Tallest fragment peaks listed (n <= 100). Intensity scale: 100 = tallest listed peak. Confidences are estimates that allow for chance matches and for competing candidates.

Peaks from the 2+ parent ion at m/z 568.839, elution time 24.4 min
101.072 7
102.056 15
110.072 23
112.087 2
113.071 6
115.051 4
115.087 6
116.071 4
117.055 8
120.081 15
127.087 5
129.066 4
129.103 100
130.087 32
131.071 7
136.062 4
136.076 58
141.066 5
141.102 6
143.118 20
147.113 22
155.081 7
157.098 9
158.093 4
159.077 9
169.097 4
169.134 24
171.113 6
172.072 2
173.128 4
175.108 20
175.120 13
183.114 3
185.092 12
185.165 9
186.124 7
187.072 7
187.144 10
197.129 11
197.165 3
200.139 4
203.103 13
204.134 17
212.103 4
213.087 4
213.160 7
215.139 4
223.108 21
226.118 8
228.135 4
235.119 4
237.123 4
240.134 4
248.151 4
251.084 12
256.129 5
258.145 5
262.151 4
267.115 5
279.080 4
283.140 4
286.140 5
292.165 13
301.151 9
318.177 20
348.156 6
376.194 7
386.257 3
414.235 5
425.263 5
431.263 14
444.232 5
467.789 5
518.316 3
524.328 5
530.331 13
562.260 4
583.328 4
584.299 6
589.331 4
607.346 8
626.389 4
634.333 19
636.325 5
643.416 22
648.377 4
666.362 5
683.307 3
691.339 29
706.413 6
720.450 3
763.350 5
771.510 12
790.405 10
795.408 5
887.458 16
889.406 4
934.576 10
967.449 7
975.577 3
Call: TTYKLVINGK
Match probability: 99%
Other contenders: none found
Mods: none
Protein's organism: Streptococcus sp.
Neutral mass: 1135.663 Da
Assignments: y1 (147.113), y2 (204.134), y3 (318.177), y4 (431.263), y5 (530.331), y6 (643.416), y7 (771.510), y7²⁺ (386.257), y8 (934.576), y8²⁺ (467.789), y9²⁺ (518.316), b2 (203.103), b5 (607.346), b6 (706.413), y1-H2O (129.103), y1-NH3 (130.087), y2-H2O (186.124), y3-NH3 (301.151), y4-NH3 (414.235), y6-NH3 (626.389), b2-H2O (185.092), b3-H2O (348.156), b5-H2O (589.331), a2 (175.108), imm. Y (136.076)

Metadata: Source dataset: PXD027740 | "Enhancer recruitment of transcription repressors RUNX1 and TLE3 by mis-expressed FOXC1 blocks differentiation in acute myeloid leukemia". Organism: Homo sapiens. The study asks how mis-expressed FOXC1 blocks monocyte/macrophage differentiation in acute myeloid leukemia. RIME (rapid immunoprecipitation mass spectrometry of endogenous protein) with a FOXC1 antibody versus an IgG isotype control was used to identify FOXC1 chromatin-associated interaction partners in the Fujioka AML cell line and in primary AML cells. Recorded for this sample: strain: Fujioka; material: cultured cells, crosslinked nuclear lysate; clinical group: acute myeloid leukemia; treatment: FOXC1 antibody pull-down; extract: RIME immunoprecipitate. Protease: trypsin. Instrument = Q Exactive; fragmentation = HCD.